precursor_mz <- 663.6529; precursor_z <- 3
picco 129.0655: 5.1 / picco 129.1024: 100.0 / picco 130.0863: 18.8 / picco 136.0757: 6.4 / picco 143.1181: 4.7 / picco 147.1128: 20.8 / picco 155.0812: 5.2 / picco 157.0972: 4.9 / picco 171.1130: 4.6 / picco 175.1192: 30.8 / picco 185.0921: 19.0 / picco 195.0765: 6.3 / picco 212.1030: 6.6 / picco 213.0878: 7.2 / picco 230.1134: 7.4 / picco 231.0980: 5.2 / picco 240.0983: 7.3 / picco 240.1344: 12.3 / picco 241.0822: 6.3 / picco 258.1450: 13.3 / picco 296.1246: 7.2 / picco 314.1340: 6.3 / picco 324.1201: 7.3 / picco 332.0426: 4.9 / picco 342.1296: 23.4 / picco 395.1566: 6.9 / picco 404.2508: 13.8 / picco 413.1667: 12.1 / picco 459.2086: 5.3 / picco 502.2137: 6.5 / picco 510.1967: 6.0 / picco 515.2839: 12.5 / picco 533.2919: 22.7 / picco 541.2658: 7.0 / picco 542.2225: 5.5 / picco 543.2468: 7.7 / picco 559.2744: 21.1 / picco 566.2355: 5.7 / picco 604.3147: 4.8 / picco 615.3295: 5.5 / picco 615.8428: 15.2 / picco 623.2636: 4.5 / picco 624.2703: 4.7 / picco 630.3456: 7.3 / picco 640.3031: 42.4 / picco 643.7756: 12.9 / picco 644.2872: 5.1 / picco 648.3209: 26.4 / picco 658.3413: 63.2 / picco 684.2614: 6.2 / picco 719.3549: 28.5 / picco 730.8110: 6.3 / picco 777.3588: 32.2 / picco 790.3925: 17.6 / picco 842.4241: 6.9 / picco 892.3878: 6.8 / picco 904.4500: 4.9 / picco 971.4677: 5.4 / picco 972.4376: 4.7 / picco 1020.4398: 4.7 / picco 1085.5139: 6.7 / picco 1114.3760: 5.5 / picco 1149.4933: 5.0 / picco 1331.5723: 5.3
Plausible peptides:
* KAETEVPSENNAADEKEK (0.99)
Modified residues: none | Chemical formula: C81H133N23O35 | Monoisotopic mass: 1987.9334 Da | Error: +1.7 ppm | Intensity explained: 53% | Cleavages seen: 11 of 17 | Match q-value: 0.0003 | Source protein: Peptidyl-prolyl cis-trans isomerase (TDE_2287, Q73KD1) | Neutral mass: 1987.937 Da | Order taken from the database: K1-E5, P7-S8, K16-E17
Fragment matches:
129.1024 → y1-H2O
130.0863 → y1-NH3
147.1128 → y1
258.1450 → y2-H2O
296.1246 → int PSE-H2O
314.1340 → int PSE
404.2508 → y3
459.2086 → int ETEV
502.2137 → int DEKE
515.2839 → y4-H2O
533.2919 → y4
541.2658 → b5-H2O
542.2225 → int PSENN
559.2744 → b5
630.3456 → a6
648.3209 → y5
658.3413 → b6
719.3549 → y6
790.3925 → y7
842.4241 → b8
904.4500 → y8
971.4677 → b9
1085.5139 → b10

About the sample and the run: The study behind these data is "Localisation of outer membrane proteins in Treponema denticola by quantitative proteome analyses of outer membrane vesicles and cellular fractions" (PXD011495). Sample origin: Treponema denticola ATCC 35405. Recorded for this sample: strain: ATCC 35405. The proteins underwent trypsin digestion. The instrument used was Q Exactive.